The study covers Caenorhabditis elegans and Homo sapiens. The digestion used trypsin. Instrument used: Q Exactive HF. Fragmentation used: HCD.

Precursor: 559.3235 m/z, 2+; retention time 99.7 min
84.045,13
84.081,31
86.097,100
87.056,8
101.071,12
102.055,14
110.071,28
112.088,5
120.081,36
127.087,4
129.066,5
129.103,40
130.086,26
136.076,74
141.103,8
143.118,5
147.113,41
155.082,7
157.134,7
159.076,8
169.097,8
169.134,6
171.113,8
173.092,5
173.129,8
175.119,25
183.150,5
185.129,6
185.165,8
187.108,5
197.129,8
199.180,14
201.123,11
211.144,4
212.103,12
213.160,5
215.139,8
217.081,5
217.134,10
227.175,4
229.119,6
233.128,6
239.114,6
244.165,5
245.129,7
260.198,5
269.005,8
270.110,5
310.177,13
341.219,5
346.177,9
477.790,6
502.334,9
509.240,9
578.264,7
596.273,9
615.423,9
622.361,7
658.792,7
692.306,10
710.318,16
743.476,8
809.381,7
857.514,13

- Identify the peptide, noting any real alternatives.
  YPNQITLLR, 0.99

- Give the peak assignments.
  175.119 y1; 502.334 y4; 615.423 y5; 743.476 y6; 857.514 y7; 477.790 y8++; 233.128 a2; 84.045 immonium Q-NH3; 86.097 immonium L/I; 87.056 immonium N; 101.071 immonium Q; 112.088 immonium R-NH3; 136.076 immonium Y

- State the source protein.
  Serine/threonine-protein phosphatase 6 catalytic subunit (pph-6, Q09496, Caenorhabditis elegans), residues 129 to 137.

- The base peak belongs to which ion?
  At m/z 86.097: immonium L/I, corresponding to the immonium ion of leucine or isoleucine.

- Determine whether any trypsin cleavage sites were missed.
  Zero missed sites.